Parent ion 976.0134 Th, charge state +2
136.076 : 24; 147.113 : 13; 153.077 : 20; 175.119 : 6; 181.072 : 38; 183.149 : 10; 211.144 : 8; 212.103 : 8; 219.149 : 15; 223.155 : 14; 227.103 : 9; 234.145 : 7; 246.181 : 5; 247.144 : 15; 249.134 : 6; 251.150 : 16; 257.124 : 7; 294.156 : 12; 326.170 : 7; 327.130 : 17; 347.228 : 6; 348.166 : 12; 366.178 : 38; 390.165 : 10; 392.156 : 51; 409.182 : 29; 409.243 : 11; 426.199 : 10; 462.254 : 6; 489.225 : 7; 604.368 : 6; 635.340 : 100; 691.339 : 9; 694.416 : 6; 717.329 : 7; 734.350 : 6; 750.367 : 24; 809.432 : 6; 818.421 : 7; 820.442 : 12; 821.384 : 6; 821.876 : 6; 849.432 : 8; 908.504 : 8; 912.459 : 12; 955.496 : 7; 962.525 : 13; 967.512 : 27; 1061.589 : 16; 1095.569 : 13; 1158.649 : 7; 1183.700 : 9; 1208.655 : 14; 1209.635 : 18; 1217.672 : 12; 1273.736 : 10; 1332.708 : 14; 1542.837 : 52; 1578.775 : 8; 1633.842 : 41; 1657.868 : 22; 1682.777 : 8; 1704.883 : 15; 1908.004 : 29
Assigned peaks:
- 147.113: y1
- 234.145: y2
- 347.228: y3
- 604.368: y6
- 820.442: y8
- 967.512: y9
- 1095.569: y10
- 1208.655: y11
- 1633.842: y15
- 1704.883: y16
- 247.144: b2
- 219.149: a2
Likeliest peptide: FVAPNDVLQFSEGSILSK - 0.99
Intensity explained: 19%
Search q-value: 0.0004
Precursor neutral mass: 1950.012 Da

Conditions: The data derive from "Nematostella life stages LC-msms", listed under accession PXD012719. The sample was sourced from Nematostella vectensis. Eggs dejellied with cysteine; lysis in 8 M urea/ammonium bicarbonate, DTT/iodoacetamide, trypsin digestion, C18 StageTip desalting; nanoUHPLC 180-min gradient on 50 cm PepMap C18, Q Exactive Plus, data-dependent top-15 HCD. Digestion of the proteins employed trypsin. Where isotope peaks gave a fragment's charge, it was converted to its singly charged m/z.